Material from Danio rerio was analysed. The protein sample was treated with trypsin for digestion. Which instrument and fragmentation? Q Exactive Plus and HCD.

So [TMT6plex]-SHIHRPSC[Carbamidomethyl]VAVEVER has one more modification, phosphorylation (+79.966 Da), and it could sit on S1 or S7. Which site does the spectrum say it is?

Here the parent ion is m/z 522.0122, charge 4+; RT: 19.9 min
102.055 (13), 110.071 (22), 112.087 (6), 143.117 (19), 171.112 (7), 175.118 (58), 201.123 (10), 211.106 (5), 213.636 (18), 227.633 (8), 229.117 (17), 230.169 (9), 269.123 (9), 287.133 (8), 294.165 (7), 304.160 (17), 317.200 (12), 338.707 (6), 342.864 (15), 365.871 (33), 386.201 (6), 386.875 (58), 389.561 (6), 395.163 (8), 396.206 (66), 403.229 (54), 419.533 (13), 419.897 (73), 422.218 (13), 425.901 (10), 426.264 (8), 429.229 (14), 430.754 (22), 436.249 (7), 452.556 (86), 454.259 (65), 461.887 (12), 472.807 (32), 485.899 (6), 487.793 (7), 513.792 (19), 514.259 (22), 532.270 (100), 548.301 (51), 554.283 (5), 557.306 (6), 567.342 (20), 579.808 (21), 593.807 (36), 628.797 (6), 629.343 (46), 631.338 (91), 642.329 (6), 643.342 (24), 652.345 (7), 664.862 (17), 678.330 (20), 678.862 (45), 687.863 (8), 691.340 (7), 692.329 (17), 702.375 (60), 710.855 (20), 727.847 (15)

Assigned site S7: [TMT6plex]-SHIHRPS[Phospho]C[Carbamidomethyl]VAVEVER. Placement on S7 fits b5(2+) at 430.754, b2 at 454.259 and b3 at 567.342; placement on S1 does not.

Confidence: almost certain, 99%
Explained peaks:
mz,ion
175.12,y1
304.16,y2
403.23,y3
532.27,y4
631.34,y5
702.38,y6
317.20,b1
454.26,b2
227.63,b2(2+)
567.34,b3
430.75,b5(2+)
692.33,b9(2+)
461.89,b9(3+)
727.85,b10(2+)
287.13,y2-NH3
386.20,y3-NH3
514.26,y4-H2O
642.33,y11-H3PO4(2+)
710.86,y12-H3PO4(2+)
436.25,b2-H2O
513.79,b7-H3PO4(2+)
593.81,b8-H3PO4(2+)
643.34,b9-H3PO4(2+)
678.86,b10-H3PO4(2+)
426.26,a2
143.12,internal-VA-CO
171.11,internal-VA
201.12,internal-VE-CO
211.11,internal-VE-H2O
229.12,internal-VE
294.17,internal-HR
102.06,immonium E
110.07,immonium H
112.09,immonium R-NH3
230.17,cleaved tag